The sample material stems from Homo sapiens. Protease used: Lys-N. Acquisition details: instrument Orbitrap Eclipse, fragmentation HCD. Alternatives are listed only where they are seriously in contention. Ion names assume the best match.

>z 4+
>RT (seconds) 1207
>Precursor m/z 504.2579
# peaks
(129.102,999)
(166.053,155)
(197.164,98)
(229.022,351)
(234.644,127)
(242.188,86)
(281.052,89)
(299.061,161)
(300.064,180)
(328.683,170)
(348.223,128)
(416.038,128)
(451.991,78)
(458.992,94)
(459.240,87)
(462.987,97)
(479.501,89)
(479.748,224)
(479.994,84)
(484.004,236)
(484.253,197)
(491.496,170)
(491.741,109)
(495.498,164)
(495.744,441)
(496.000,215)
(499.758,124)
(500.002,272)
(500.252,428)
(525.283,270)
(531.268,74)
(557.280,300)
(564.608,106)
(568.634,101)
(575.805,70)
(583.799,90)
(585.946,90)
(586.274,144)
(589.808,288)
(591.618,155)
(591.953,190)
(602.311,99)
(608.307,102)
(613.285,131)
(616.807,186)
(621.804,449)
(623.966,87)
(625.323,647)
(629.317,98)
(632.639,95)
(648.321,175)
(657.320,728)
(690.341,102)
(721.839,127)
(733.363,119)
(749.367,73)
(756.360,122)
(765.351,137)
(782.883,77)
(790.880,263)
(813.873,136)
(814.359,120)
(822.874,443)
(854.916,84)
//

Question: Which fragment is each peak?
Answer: 166.053 y1 | 557.280 y8++ | 621.804 y9++ | 657.320 y10++ | 721.839 y11++ | 765.351 y12++ | 822.874 y13++ | 591.618 y14+++ | 629.317 y15+++ | 242.188 b2 | 491.741 y7-H2O++ | 525.283 y8-CH4SO++ | 589.808 y9-CH4SO++ | 613.285 y9-NH3++ | 625.323 y10-CH4SO++ | 648.321 y10-H2O++ | 733.363 y12-CH4SO++ | 756.360 y12-H2O++ | 813.873 y13-H2O++ | 814.359 y13-NH3++ | 234.644 b4-NH3++ | 499.758 prec-H2O++++ | 500.002 prec-NH3++++ | 500.252 prec-NH3++++ isotope | 591.953 y14+++ isotope

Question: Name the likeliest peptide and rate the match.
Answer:
1) KLKDSEAELQRRHEQM[+15.9949]	near certain

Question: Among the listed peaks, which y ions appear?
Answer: y1, y8, y9, y10, y11, y12, y13, y14 and y15.

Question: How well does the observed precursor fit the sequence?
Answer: Since the calculated m/z is 504.2588, the error works out to -1.8 ppm.